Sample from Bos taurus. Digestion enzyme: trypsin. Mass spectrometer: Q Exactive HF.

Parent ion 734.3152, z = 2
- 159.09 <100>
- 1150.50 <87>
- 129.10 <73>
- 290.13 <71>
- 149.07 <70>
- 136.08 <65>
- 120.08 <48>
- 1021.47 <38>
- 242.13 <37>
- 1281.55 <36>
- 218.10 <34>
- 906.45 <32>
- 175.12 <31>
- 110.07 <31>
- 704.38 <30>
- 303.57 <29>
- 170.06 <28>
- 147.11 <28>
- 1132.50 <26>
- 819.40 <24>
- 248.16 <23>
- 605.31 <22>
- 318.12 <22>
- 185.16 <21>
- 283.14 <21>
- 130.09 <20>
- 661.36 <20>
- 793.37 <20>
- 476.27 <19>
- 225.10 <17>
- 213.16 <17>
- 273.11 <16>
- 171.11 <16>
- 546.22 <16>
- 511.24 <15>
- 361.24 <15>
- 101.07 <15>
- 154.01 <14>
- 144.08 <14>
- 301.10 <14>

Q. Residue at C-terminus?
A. K = lysine.

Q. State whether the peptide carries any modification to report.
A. None.

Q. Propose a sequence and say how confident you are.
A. WMEDSDVEDLTK
Probability correct: 99%

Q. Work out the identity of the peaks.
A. 129.10 is y1-H2O, 130.09 is y1-NH3, 147.11 is y1, 159.09 is imm. W, 248.16 is y2, 290.13 is a2, 318.12 is b2, 361.24 is y3, 476.27 is y4, 511.24 is y9 2+, 605.31 is y5, 704.38 is y6, 819.40 is y7, 906.45 is y8, 1021.47 is y9, 1132.50 is y10-H2O, 1150.50 is y10, 1281.55 is y11

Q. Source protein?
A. Legumain (LGMN, Q95M12), residues 237 to 248.

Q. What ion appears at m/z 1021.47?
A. At m/z 1021.47 the ion is y9, which denotes the last 9 residues (DSDVEDLTK), charge 1+.